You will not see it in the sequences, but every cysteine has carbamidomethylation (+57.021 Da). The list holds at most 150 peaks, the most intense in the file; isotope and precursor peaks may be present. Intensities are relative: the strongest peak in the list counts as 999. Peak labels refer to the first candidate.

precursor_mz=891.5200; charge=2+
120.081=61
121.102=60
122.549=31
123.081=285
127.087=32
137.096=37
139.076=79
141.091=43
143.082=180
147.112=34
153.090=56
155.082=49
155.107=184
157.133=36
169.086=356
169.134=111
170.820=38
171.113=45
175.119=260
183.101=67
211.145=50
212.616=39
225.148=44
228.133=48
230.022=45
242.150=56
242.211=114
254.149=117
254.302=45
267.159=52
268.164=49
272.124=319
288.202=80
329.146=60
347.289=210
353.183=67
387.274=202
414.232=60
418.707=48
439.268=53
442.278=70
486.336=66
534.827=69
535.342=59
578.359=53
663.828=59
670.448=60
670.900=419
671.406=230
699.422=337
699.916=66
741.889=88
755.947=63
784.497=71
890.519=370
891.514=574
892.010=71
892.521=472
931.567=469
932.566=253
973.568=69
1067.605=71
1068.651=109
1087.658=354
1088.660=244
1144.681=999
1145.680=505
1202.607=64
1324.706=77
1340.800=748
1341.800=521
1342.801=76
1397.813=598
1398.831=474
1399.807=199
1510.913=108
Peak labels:
120.081 → immonium F
127.087 → int(GP-CO)
143.082 → b(2)
155.082 → int(GP)
171.113 → int(LG)
175.119 → y(1)
228.133 → int(NL)
254.149 → int(GPV)
268.164 → int(LGP)
272.124 → b(3)
288.202 → y(2)
387.274 → y(3)
486.336 → y(4)
670.448 → y(6)
670.900 → y(13)++
671.406 → y(13)++ 13C
699.422 → y(14)++
755.947 → y(15)++
784.497 → y(7)
891.514 → prec++
892.010 → prec++ 13C
931.567 → y(8)
932.566 → y(8) 13C
1087.658 → y(10)
1088.660 → y(10) 13C
1144.681 → y(11)
1145.680 → y(11) 13C
1340.800 → y(13)
1341.800 → y(13) 13C
1342.801 → y(13) 13C2
1397.813 → y(14)
1510.913 → y(15)
Top candidate: AAQ(+0.98)LGPVGGVFNLAVVLR, very strong, 99%
PTMs: deamidation on Q3
Elemental formula: C82H136N22O22
Matched intensity: 63%
Bonds covered: 13 of 17
Taxon: Homo sapiens
Order not shown by the fragments: P6-V7, G9-V10, L13-A14

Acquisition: The specimen is from Homo sapiens. Sample details: run type: fraction series; strain: HEK293; material: cells; fraction: 21. The experiment used HCD for fragmentation.